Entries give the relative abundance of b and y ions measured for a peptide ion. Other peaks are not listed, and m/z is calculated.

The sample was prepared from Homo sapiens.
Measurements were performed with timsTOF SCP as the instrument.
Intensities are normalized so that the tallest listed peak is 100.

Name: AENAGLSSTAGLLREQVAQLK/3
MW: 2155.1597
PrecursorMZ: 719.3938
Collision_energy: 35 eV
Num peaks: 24
315.130 44 b3
386.167 54 b4
443.188 71 b5
459.293 48 y4
542.827 71 y9^2
556.273 68 b6
558.361 42 y5
627.880 38 y11^2
643.305 33 b7
663.399 56 y12^2
671.360 100 b14^2
713.922 40 y13^2
757.438 59 y14^2
800.954 93 y15^2
849.444 41 b17^2
857.497 53 y16^2
886.007 74 y17^2
902.421 46 b10
921.526 65 y18^2
948.992 58 b19^2
978.547 56 y19^2
1043.069 69 y20^2
1185.611 49 b13
1341.712 19 b14

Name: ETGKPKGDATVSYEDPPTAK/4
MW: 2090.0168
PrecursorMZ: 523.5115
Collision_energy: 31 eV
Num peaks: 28
218.150 25 y2
257.155 24 y5^2
319.198 20 y3
379.190 8 y7^2
416.214 15 b4
416.250 40 y4
442.727 8 b9^2
493.251 15 b10^2
513.267 2 b5
513.303 100 y5
542.785 18 b11^2
586.301 21 b12^2
604.296 16 y11^2
628.330 38 y6
641.362 18 b6
698.383 9 b7
732.354 15 b14^2
757.373 8 y7
813.410 10 b8
838.412 14 y16^2
884.447 17 b9
902.460 4 y17^2
920.436 18 y8
981.494 7 y19^2
985.495 9 b10
1007.468 18 y9
1084.563 7 b11
1171.595 7 b12

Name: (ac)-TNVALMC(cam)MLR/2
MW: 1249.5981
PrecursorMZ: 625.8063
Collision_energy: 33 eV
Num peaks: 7
258.108 76 b2
357.177 100 b3
428.214 42 b4
672.339 26 b6
823.399 59 y6
894.436 90 y7
993.504 23 y8

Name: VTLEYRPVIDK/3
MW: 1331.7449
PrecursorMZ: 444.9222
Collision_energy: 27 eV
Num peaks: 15
262.140 100 y2
286.176 83 y5^2
375.224 26 y3
445.758 64 y7^2
474.292 28 y4
510.280 19 y8^2
566.822 69 y9^2
571.345 41 y5
606.313 36 b5
617.346 84 y10^2
727.446 34 y6
762.414 19 b6
859.467 18 b7
890.509 29 y7
1019.552 29 y8

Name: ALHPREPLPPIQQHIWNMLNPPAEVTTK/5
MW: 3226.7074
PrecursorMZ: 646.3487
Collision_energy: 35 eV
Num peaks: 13
322.187 82 b3
373.208 41 y7^2
457.764 67 b8^2
554.817 53 b10^2
577.319 24 y5
611.359 71 b11^2
648.356 49 y6
745.409 61 y7
842.462 56 y8
864.489 74 b15^2
914.521 56 b8
1014.550 100 b17^2
1060.552 54 y18^2

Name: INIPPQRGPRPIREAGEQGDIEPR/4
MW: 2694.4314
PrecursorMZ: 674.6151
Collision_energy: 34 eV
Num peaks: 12
228.134 56 b2
272.172 88 y2
315.166 100 y5^2
341.218 7 b3
514.298 62 y4
629.325 33 y5
686.347 36 y6
814.405 30 y7
876.505 40 b8
1071.506 29 y10
1091.577 59 b20^2
1200.549 44 y11

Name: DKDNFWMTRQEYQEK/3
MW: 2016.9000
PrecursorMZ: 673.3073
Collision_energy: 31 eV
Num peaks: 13
359.156 85 b3
404.214 68 y3
473.199 74 b4
490.743 66 y7^2
567.277 97 y4
661.801 97 b10^2
699.827 86 y10^2
726.322 97 b11^2
806.347 61 b6
824.378 41 y6
830.383 77 y12^2
887.896 100 y13^2
1081.527 40 y8

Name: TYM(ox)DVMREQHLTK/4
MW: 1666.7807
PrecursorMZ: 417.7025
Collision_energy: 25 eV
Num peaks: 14
248.160 61 y2
265.118 46 b2
361.245 100 y3
456.257 82 y7^2
457.199 75 b7^2
498.303 6 y4
521.777 64 y8^2
571.311 42 y9^2
628.824 88 y10^2
702.342 96 y11^2
710.821 63 b11^2
755.405 13 y6
913.391 14 b7
1042.433 37 b8

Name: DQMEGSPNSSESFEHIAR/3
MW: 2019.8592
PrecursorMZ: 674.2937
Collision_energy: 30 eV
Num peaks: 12
244.093 28 b2
375.133 48 b3
430.225 56 y7^2
504.176 100 b4
648.229 47 b6
687.326 59 y12^2
730.842 47 y13^2
759.353 41 y14^2
823.874 64 y15^2
859.442 24 y7
889.394 78 y16^2
1162.549 21 y10